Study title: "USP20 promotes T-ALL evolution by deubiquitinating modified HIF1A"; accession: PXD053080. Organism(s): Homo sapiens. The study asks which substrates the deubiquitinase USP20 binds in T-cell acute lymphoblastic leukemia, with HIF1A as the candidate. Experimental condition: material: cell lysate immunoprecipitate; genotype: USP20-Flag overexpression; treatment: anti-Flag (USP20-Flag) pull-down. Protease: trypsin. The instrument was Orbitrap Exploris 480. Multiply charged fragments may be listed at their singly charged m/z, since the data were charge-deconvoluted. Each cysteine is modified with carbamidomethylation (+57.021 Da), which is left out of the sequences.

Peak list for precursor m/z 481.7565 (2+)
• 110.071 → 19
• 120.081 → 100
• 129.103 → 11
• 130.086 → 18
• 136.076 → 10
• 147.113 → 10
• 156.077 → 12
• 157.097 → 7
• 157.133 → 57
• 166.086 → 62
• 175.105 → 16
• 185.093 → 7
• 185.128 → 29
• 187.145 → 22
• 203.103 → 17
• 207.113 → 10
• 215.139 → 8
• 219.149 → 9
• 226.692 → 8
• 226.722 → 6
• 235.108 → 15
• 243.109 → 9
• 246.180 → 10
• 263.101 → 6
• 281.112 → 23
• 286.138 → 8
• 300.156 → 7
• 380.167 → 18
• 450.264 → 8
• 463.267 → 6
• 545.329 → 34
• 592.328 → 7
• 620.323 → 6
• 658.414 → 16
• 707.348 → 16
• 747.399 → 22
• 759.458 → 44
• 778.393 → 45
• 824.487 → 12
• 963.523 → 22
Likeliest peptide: ALADLVHSH
Probability correct: 95%
Runners-up: none
Modifications: none; Theoretical neutral mass: 961.4981 Da; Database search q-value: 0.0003; Protein match: Ferrochelatase, mitochondrial (FECH, P22830); Residues: 380-388; Protein's organism: Homo sapiens
Labelled peaks:
  157.13 a(2)
  185.13 b(2)
  110.07 imm. H
  380.17 y(3)
  707.35 y(6)
  156.08 y(1)
  243.11 y(2)
  300.16 internal LAD